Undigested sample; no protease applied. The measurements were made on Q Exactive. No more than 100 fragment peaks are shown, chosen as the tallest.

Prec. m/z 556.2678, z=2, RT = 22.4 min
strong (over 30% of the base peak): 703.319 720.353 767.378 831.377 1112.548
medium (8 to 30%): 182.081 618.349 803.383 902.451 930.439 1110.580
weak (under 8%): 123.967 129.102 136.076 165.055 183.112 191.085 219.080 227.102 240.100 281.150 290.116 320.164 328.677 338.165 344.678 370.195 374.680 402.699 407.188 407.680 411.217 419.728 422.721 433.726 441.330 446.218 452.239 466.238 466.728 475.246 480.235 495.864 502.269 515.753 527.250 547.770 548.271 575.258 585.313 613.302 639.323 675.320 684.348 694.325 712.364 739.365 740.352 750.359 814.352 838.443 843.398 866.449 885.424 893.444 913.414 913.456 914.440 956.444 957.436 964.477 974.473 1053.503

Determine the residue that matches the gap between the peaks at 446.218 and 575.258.
Difference 129.040, in line with glutamate (E) (residue mass 129.043).

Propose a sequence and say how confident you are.
M[Oxidation]AAREQQVY
Probability: 0.99

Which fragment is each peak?
- y1, 182.081
- y2, 281.150
- y7, 893.444
- y8, 964.477
- b2, 219.080
- b3, 290.116
- b4, 446.218
- b5, 575.258
- b6, 703.319
- b7, 831.377
- b8, 930.439
- y6-H2O(2+), 402.699
- b6-CH4SO, 639.323
- b7-CH4SO, 767.378
- b7-NH3, 814.352
- b7-H2O(2+), 407.188
- b7-NH3(2+), 407.680
- b8-CH4SO, 866.449
- b8-NH3, 913.414
- a2, 191.085
- a6, 675.320
- a7, 803.383
- a8, 902.451
- immonium Y, 136.076

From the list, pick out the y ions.
y1, y2, y7 and y8.